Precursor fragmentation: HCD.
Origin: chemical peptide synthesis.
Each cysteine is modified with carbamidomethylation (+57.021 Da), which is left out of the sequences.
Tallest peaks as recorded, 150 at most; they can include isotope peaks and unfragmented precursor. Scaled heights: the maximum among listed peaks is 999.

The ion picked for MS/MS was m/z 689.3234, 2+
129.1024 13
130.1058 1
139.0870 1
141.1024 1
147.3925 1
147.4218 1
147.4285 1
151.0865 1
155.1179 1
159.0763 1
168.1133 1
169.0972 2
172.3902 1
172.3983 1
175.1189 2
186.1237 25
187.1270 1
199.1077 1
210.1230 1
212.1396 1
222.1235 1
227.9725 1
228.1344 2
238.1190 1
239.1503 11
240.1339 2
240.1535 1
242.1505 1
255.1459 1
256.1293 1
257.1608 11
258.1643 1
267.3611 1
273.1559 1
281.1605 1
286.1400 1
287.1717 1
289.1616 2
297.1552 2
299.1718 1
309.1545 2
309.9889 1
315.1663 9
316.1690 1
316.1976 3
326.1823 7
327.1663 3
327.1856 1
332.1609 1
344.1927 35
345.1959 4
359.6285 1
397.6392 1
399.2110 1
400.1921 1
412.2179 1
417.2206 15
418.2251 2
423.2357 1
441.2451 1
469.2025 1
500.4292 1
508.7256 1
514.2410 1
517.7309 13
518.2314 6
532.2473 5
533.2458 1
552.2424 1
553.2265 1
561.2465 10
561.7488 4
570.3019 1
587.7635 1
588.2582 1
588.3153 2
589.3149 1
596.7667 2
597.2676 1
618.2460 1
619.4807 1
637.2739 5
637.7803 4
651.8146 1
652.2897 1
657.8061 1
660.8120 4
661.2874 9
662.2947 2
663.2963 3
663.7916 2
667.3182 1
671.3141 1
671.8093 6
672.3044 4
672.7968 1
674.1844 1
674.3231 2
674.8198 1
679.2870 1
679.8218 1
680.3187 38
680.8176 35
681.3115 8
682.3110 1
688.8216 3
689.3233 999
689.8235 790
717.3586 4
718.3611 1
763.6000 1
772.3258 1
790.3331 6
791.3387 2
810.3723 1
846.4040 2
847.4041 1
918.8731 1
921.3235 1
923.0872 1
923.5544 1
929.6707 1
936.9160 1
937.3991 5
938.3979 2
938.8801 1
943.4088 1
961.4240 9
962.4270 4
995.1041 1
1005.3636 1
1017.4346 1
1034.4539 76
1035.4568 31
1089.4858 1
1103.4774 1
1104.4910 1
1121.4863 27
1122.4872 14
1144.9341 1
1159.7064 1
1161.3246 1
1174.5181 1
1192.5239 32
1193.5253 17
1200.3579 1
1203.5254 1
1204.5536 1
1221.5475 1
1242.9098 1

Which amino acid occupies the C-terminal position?
Arginine, i.e. R.

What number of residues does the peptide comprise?
12 residues long.

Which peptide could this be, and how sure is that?
GKASPFEEDQNR
Probability: 99%
Could also be: none in contention

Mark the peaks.
int. AS at 159.0763, b2-H2O at 168.1133, b2-NH3 at 169.0972, y1 at 175.1189, b2 at 186.1237, b2 13C at 187.1270, int. ASP-H2O at 238.1190, b3-H2O at 239.1503, b3-NH3 at 240.1339, b3-H2O 13C at 240.1535, int. ASP at 256.1293, b3 at 257.1608, b3 13C at 258.1643, int. KAS at 287.1717, y2 at 289.1616, a4 at 316.1976, b4-H2O at 326.1823, b4-NH3 at 327.1663, b4-H2O 13C at 327.1856, int. SPF at 332.1609, b4 at 344.1927, b4 13C at 345.1959, y3-H2O at 399.2110, y3-NH3 at 400.1921, y3 at 417.2206, y3 13C at 418.2251, b5-H2O at 423.2357, b5 at 441.2451, y7++ at 469.2025, y8-H2O++ at 508.7256, y4-H2O at 514.2410, y8++ at 517.7309, y8++ 13C at 518.2314, y4 at 532.2473, y4 13C at 533.2458, y9-H2O++ at 552.2424, y9++ at 561.2465, y9++ 13C at 561.7488, b6-H2O at 570.3019, y10-H2O++ at 587.7635, b6 at 588.3153, b6 13C at 589.3149, y10++ at 596.7667, y10++ 13C at 597.2676, y11++ at 660.8120, y5 at 661.2874, y5 13C at 662.2947, prec-H2O++ at 680.3187, prec-H2O++ 13C at 680.8176, prec++ at 689.3233, prec++ 13C at 689.8235, b7 at 717.3586, b7 13C at 718.3611, y6-H2O at 772.3258, y6 at 790.3331, y6 13C at 791.3387, b8 at 846.4040, b8 13C at 847.4041, y7 at 937.3991, y7 13C at 938.3979, b9-H2O at 943.4088, b9 at 961.4240, b9 13C at 962.4270, y8-NH3 at 1017.4346, y8 at 1034.4539, y8 13C at 1035.4568, b10 at 1089.4858, y9-H2O at 1103.4774, y9 at 1121.4863, y9 13C at 1122.4872, y10-H2O at 1174.5181, y10 at 1192.5239, y10 13C at 1193.5253, b11 at 1203.5254

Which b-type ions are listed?
b2, b3, b4, b5, b6, b7, b8, b9, b10 and b11.